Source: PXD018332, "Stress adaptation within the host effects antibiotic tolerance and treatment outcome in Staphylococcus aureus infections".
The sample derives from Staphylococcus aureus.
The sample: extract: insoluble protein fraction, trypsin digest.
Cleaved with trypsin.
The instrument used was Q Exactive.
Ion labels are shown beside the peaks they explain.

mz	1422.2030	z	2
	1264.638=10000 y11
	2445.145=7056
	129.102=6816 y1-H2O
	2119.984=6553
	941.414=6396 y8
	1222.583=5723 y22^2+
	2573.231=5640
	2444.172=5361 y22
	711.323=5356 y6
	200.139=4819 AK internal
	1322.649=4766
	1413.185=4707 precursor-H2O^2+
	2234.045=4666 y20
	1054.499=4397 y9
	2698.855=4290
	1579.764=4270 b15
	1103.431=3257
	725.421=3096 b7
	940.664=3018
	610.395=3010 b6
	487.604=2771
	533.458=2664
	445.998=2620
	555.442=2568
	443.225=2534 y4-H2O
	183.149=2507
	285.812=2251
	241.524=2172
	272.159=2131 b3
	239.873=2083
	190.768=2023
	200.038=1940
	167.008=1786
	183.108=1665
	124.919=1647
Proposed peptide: TVAKPIDEFTSGGFEPILTESYQADK [0.90]
Mods: none | Molecular formula: C128H195N29O44 | Calculated monoisotopic mass: 2842.3913 Da | Precursor mass error: +0.1 ppm | Residues whose order the peaks leave open: T1-A3, P5-I6, E8-E15, P16-I17, T19-E20, S21-K26